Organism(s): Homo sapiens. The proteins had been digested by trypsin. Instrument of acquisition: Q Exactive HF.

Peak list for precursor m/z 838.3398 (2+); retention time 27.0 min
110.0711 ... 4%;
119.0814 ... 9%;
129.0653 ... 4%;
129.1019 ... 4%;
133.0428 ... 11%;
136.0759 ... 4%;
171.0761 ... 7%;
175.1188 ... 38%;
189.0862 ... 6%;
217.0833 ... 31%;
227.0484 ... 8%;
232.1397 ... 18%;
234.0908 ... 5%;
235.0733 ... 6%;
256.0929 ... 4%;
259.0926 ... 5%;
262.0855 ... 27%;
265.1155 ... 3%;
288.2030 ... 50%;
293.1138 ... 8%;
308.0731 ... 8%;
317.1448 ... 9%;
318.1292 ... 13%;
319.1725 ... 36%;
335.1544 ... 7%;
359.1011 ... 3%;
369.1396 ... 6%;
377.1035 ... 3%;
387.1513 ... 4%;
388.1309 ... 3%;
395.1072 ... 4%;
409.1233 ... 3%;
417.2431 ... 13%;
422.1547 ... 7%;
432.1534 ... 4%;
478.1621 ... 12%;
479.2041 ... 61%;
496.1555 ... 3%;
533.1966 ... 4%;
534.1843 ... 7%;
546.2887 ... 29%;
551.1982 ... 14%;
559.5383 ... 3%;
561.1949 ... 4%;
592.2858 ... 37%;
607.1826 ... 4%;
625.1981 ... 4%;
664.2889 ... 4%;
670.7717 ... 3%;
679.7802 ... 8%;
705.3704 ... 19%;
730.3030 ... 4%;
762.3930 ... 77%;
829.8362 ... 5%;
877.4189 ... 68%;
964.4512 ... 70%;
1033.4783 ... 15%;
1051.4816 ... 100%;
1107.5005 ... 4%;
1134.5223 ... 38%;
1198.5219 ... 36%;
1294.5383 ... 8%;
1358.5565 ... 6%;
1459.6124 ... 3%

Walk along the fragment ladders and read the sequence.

The neutral mass of the precursor (m/z 838.3398, 2+) is 1674.665 Da.

The y-ion series, read from the C-terminus, with a start of 19.018 (water plus a proton):
y1 175.1188: +156.1010 = R
y2 232.1397: +57.0209 = G
y3 319.1725: +87.0328 = S
y4 479.2041: +160.0316 = C(+57.02)
y5 592.2858: +113.0817 = L/I
y6 705.3704: +113.0846 = L/I
y7 762.3930: +57.0226 = G
y8 877.4189: +115.0259 = tentatively D
y9 964.4512: +87.0323 = S
y10 1051.4816: +87.0304 = S
y11 1198.5219: +147.0403 = M(+15.99)
y12 1358.5565: +160.0346 = C(+57.02)
y13 1459.6124: +101.0559 = T
From the end of the y ladder to the whole peptide (MH+): 216.06 = a gap (could be D + T, or E + S, in either order)

The b ladder begins at 1.007 (a proton) and is read from the N-terminus:
b2 217.0833: +216.0760 = a gap (could be D + T, or E + S, in either order)
b3 318.1292: +101.0459 = T
b4 478.1621: +160.0329 = C(+57.02)
b5 625.1981: +147.0360 = M(+15.99)

The steps fix [gap 216.0760]TC(cam)M(ox)SS[gap 115.0259]GLLC(cam)SGR, where a mass stands for residues that they leave open. L = Leu or Ile.

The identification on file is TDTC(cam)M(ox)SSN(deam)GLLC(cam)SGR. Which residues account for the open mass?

216.0760 Da is TD, whose residues add up to 216.075.
115.0259 Da is N(deam), whose residues add up to 115.027.
Calculated mass 1674.665 Da; observed 1674.665 Da.

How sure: 0.99
Fragment matches:
- Imm-C(cam), 133.0428
- y1+, 175.1188
- a2+, 189.0862
- b2+, 217.0833
- y2+, 232.1397
- internal TC(cam)-CO, 234.0908
- internal M(ox)S, 235.0733
- internal TC(cam), 262.0855
- internal C(cam)M(ox), 308.0731
- b3+, 318.1292
- y3+, 319.1725
- internal C(cam)M(ox)S, 395.1072
- internal TC(cam)M(ox), 409.1233
- b4+, 478.1621
- y4+, 479.2041
- internal TC(cam)M(ox)S, 496.1555
- b5-CH4SO+, 561.1949
- y5+, 592.2858
- b5-H2O+, 607.1826
- b5+, 625.1981
- y12-H2O++, 670.7717
- y12++, 679.7802
- y6+, 705.3704
- y13++, 730.3030
- y7+, 762.3930
- precursor-NH3++, 829.8362
- y8+, 877.4189
- y9+, 964.4512
- y10-H2O+, 1033.4783
- y10+, 1051.4816
- y11-CH4SO+, 1134.5223
- y11+, 1198.5219
- y12+, 1358.5565
- y13+, 1459.6124